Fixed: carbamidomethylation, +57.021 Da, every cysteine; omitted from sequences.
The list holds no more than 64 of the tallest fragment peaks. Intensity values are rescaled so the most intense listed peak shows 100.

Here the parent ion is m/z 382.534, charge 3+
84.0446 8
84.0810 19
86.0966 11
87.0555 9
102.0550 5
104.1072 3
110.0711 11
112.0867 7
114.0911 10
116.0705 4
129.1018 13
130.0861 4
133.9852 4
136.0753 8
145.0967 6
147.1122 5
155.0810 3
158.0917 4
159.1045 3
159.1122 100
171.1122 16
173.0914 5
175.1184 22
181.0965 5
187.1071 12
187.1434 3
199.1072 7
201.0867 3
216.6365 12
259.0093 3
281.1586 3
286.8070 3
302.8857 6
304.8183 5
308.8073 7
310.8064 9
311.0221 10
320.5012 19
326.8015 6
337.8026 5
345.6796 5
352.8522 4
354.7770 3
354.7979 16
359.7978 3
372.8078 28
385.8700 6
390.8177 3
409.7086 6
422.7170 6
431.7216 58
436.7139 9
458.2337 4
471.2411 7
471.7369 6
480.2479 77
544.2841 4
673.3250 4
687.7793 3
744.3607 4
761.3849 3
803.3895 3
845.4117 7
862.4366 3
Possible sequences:
1. SVPTAEETRR - very high, 99%
Mods: none | Molecular formula: C46H80N16O18 | Calculated mass: 1144.5836 Da | Intensity explained: 63% | Cleavages seen: 7 of 9 | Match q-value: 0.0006 | Organism: Mus musculus | Observed mass: 1144.580 Da | Stretches of unproven order: S1-V2, T8-R9
Ion assignments: a2 at 159.1122; y8++ at 480.2479; y7++ at 431.7216; y1 at 175.1184; y8+++ at 320.5012; int PT-CO at 171.1122; y3++ at 216.6365; b2 at 187.1071; imm. E-H2O at 84.0446; y8-H2O++ at 471.2411; y7-NH3 at 845.4117; int PT at 199.1072; imm. R-NH3 at 112.0867; y8-NH3++ at 471.7369; int TA-CO at 145.0967; y7-H2O++ at 422.7170; int PT-H2O at 181.0965; imm. E at 102.0550; int TA at 173.0914; y5++ at 345.6796; y6-NH3 at 744.3607; y1-NH3 at 158.0917; y5-NH3 at 673.3250; y4-NH3 at 544.2841; y4++ at 281.1586; y7 at 862.4366; int AE at 201.0867; y6 at 761.3849; int TA-H2O at 155.0810

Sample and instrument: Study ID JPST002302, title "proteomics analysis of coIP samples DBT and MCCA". The sample material stems from Mus musculus. The sample: genotype: wild type; treatment: IgG control pull-down. The enzyme used for digestion was trypsin. Spectra were recorded on Q Exactive using HCD fragmentation.